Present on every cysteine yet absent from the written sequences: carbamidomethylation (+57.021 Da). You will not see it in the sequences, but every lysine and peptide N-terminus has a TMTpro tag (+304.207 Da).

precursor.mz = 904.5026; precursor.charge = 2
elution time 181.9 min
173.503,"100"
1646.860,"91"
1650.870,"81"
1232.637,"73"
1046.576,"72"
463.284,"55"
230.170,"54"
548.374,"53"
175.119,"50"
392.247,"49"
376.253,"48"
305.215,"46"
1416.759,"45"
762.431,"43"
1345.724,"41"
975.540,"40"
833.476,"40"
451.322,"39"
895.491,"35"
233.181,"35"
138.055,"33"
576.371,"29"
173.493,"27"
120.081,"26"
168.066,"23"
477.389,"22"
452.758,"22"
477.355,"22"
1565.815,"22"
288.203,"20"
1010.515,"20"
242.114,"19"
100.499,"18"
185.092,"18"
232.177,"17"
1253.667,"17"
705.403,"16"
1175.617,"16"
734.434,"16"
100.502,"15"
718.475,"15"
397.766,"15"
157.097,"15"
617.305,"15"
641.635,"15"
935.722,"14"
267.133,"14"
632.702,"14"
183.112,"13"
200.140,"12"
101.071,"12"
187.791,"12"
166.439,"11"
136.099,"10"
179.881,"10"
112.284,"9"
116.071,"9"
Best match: SALGEAAGAAGFNVLR
Conf.: 99%
Modifications: only the fixed ones | Elemental formula: C73[13C]7H131N21[15N]2O24 | Error: -0.4 ppm | Explained intensity: 46% | Bonds covered: 10 of 15 | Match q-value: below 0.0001 | Protein match: Heat shock 70 kDa protein 14 (Hspa14, Q99M31) | Position in protein: 153-168 | Order taken from the database: G8-A10, G11-V14
Interpreted peaks:
- 175.119: y1
- 288.203: y2
- 705.403: y6
- 452.758: y9++
- 975.540: y10
- 1046.576: y11
- 1175.617: y12
- 1232.637: y13
- 1345.724: y14
- 1416.759: y15
- 392.247: b1
- 463.284: b2
- 576.371: b3
- 762.431: b5
- 833.476: b6
- 548.374: a3
- 734.434: a5
- 895.491: prec-H2O++
- 120.081: imm F
- 305.215: tag ion

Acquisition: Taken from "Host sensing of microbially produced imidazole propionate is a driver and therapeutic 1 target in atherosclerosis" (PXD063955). Material from Mus musculus was analysed. Proteolysis was carried out with trypsin. The instrument in this experiment was Orbitrap Fusion; ions were fragmented by HCD.